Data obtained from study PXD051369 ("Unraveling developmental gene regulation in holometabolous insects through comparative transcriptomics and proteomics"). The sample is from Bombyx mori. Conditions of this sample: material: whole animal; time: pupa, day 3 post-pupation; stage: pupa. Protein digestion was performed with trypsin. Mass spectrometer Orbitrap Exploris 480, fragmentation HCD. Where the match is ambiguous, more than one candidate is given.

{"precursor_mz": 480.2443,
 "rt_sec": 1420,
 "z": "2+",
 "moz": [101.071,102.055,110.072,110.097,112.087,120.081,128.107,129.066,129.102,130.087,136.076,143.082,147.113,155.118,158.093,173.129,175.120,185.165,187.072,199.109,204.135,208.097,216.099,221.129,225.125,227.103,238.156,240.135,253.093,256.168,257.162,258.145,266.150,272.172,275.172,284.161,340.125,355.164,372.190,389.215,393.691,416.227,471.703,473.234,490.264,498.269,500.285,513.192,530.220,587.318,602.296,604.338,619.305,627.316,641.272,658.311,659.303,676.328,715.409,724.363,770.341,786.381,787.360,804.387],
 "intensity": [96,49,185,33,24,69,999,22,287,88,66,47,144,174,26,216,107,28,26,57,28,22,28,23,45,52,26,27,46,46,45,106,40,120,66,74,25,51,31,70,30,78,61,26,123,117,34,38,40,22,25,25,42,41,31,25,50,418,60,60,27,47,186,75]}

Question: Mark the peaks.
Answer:
147.113,y1 +K
275.172,y2 +Q
389.215,y3 +N
490.264,y4 +T
619.305,y5 +E
676.328,y6 +G
804.387,y7 +Q
284.161,b2 +[+42.0106]-LQ
129.102,y1-H2O
130.087,y1-NH3
257.162,y2-H2O
258.145,y2-NH3
372.190,y3-NH3
473.234,y4-NH3
658.311,y6-H2O
659.303,y6-NH3
786.381,y7-H2O
787.360,y7-NH3
393.691,y7-H2O 2+
266.150,b2-H2O
128.107,a1
256.168,a2
187.072,int. GE
216.099,int. TN
101.071,Q immonium
102.055,E immonium

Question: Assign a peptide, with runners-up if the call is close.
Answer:
- [+42.0106]-LQGETNQK | 85%